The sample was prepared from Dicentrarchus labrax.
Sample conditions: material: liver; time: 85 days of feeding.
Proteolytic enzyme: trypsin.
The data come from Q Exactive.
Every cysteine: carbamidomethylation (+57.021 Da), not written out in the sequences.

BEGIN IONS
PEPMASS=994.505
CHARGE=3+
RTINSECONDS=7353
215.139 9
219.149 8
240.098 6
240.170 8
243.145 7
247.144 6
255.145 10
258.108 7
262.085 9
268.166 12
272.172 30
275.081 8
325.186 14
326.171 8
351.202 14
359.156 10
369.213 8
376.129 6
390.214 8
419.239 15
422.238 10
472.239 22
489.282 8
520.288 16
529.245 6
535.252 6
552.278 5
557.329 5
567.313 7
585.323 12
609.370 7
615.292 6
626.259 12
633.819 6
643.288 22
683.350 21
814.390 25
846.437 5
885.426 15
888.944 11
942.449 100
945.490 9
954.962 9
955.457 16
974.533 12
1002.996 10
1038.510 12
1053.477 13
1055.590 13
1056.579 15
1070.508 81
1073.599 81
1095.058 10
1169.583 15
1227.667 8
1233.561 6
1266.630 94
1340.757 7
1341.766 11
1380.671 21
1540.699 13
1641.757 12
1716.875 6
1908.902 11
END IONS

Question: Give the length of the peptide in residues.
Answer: 26 amino acid residues.

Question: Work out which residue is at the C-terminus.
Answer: That is arginine (R).

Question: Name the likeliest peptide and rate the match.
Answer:
#1 LTEQIFNKVPGITCNPVQGAMYTFPR, probability 99%

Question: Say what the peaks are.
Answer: 272.17 -> y2 | 419.24 -> y3 | 520.29 -> y4 | 683.35 -> y5 | 814.39 -> y6 | 885.43 -> y7 | 942.45 -> y8 | 1070.51 -> y9 | 1169.58 -> y10 | 1266.63 -> y11 | 633.82 -> y11²⁺ | 1380.67 -> y12 | 1540.70 -> y13 | 1641.76 -> y14 | 1908.90 -> y17 | 954.96 -> y17²⁺ | 215.14 -> b2 | 472.24 -> b4 | 585.32 -> b5 | 846.44 -> b7 | 974.53 -> b8 | 1073.60 -> b9 | 1227.67 -> b11 | 1340.76 -> b12 | 255.15 -> y2-NH3 | 1053.48 -> y9-NH3 | 326.17 -> b3-H2O | 567.31 -> b5-H2O | 1055.59 -> b9-H2O | 1056.58 -> b9-NH3 | 557.33 -> a5 | 240.10 -> internal EQ-H2O | 243.15 -> internal NK | 258.11 -> internal EQ | 262.09 -> internal TC | 268.17 -> internal PGI | 275.08 -> internal CN | 325.19 -> internal PVQ | 359.16 -> internal TEQ | 369.21 -> internal PGIT | 376.13 -> internal TCN | 390.21 -> internal FNK | 489.28 -> internal FNKV | 529.25 -> internal PGITC | 643.29 -> internal PGITCN | 955.46 -> y17²⁺+i | 1341.77 -> b12+i